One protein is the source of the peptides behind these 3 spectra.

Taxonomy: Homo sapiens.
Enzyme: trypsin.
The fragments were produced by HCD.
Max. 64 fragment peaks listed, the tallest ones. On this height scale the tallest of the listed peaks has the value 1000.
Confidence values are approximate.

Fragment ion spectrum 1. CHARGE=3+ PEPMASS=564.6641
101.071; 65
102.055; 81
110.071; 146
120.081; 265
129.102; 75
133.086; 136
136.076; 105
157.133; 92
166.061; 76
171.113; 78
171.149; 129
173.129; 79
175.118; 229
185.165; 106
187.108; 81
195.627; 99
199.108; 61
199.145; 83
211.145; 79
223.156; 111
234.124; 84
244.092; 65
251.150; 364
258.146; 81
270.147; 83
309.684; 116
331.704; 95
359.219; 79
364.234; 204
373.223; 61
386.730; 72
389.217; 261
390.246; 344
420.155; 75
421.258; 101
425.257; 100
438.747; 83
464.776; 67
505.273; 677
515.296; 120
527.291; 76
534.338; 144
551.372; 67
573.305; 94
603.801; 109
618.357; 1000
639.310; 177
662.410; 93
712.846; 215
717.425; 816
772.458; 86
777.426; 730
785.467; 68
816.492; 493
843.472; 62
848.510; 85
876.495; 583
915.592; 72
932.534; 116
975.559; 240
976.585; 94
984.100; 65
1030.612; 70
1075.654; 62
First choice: LHLGLQDVVVLN(deam)SKR
Confidence in the match: 99%
What each peak is: 101.07 imm Q | 110.07 imm H | 171.11 internal LG | 171.15 internal VV-CO | 175.12 y1 | 195.63 y3++ | 199.15 internal VV | 223.16 a2 | 244.09 internal QD | 251.15 b2 | 309.68 y5++ | 331.70 b6++ | 359.22 y6++ | 364.23 b3 | 373.22 y3-NH3 | 389.22 b7++ | 390.25 y3 | 421.26 b4 | 438.75 b8++ | 505.27 y4 | 534.34 b5 | 618.36 y5 | 717.43 y6 | 777.43 b7 | 816.49 y7 | 876.50 b8 | 975.56 b9

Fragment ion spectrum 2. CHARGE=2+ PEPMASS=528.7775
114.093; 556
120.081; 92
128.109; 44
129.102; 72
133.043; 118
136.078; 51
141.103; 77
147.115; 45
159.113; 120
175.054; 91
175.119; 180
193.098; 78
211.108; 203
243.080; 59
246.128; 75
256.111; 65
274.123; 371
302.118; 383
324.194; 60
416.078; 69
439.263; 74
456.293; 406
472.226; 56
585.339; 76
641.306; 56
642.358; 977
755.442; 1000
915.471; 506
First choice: (ac)-VC(cam)LGEPLAR
Confidence in the match: 99%
What each peak is: 114.09 a1 | 133.04 imm C(cam) | 175.12 y1 | 274.12 a2 | 302.12 b2 | 439.26 y4-NH3 | 456.29 y4 | 472.23 b4 | 585.34 y5 | 642.36 y6 | 755.44 y7 | 915.47 y8

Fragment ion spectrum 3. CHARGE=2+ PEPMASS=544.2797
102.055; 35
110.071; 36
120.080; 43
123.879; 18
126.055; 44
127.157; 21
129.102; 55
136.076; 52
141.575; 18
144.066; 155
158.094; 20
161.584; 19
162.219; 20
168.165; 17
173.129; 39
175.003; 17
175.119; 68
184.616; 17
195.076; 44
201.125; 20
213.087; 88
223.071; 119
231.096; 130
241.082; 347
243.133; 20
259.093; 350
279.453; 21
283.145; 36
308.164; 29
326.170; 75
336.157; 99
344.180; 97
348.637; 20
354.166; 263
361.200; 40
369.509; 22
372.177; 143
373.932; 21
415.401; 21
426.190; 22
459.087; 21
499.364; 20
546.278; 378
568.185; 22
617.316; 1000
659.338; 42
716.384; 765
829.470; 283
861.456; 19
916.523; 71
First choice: (ac)-ESLVAGQWR
Confidence in the match: 99%
What each peak is: 102.06 imm E | 144.07 a1 | 158.09 y1-NH3 | 173.13 internal SL-CO | 175.12 y1 | 201.13 internal SL | 231.10 a2 | 241.08 b2-H2O | 259.09 b2 | 344.18 a3 | 354.17 b3-H2O | 361.20 y2 | 372.18 b3 | 546.28 y4 | 617.32 y5 | 716.38 y6 | 829.47 y7

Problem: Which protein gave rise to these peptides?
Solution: Steroid 21-hydroxylase (CYP21A2, P08686).

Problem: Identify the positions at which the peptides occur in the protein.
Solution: LHLGLQDVVVLNSKR (62-76), ESLVAGQWR (247-255), VCLGEPLAR (428-436).

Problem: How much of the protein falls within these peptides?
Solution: 7% coverage, from 33 of 495 residues.